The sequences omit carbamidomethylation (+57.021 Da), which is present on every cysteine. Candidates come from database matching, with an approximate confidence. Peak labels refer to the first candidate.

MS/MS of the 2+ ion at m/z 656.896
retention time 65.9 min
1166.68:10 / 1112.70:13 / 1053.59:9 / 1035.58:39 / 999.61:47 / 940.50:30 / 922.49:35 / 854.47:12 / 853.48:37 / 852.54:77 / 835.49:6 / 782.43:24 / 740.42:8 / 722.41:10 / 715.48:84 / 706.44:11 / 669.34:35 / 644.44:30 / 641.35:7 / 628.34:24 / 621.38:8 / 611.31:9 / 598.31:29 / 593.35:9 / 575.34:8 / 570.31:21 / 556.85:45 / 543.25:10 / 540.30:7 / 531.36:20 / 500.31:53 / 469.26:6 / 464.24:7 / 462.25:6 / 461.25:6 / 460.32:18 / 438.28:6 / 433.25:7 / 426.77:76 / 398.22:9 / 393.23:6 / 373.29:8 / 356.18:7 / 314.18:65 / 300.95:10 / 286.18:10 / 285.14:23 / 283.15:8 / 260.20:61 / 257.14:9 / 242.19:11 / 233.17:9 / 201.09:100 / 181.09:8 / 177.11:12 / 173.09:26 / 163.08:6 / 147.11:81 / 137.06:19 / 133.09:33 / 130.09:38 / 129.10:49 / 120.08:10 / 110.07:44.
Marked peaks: [(147.11, "y(1)+"), (260.20, "y(2)+"), (373.29, "y(3)+"), (460.32, "y(4)+"), (531.36, "y(5)+"), (644.44, "y(6)+"), (715.48, "y(7)+"), (852.54, "y(8)+"), (426.77, "y(8)++"), (999.61, "y(9)+"), (500.31, "y(9)++"), (1112.70, "y(10)+"), (556.85, "y(10)++"), (621.38, "y(11)++"), (201.09, "b(2)+"), (314.18, "b(3)+"), (461.25, "b(4)+"), (598.31, "b(5)+"), (669.34, "b(6)+"), (782.43, "b(7)+"), (940.50, "b(9)+"), (1053.59, "b(10)+"), (1166.68, "b(11)+"), (129.10, "y(1)-H2O+"), (130.09, "y(1)-NH3+"), (242.19, "y(2)-H2O+"), (922.49, "b(9)-H2O+"), (1035.58, "b(10)-H2O+"), (173.09, "a(2)+"), (286.18, "a(3)+"), (433.25, "a(4)+"), (570.31, "a(5)+"), (641.35, "a(6)+"), (257.14, "FH-CO internal"), (285.14, "FH internal"), (356.18, "FHA internal"), (393.23, "HALA internal"), (398.22, "IFH internal"), (469.26, "IFHA internal"), (110.07, "immonium H"), (120.08, "immonium F")]
ID: AEIFHALASILK
Est. probability: 0.99
Intensity explained: 82% | Backbone bonds with an ion: 11 of 11 | Species: Brochothrix thermosphacta | Cleavage: one end was not made by the enzyme | Order taken from the database: none

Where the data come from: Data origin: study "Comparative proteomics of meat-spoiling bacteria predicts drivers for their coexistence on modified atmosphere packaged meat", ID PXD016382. Sample details: material: bacterial cells; medium: meat simulation medium; time: exponential growth phase. The proteins were cleaved with trypsin. Instrument: Q Exactive HF-X, HCD.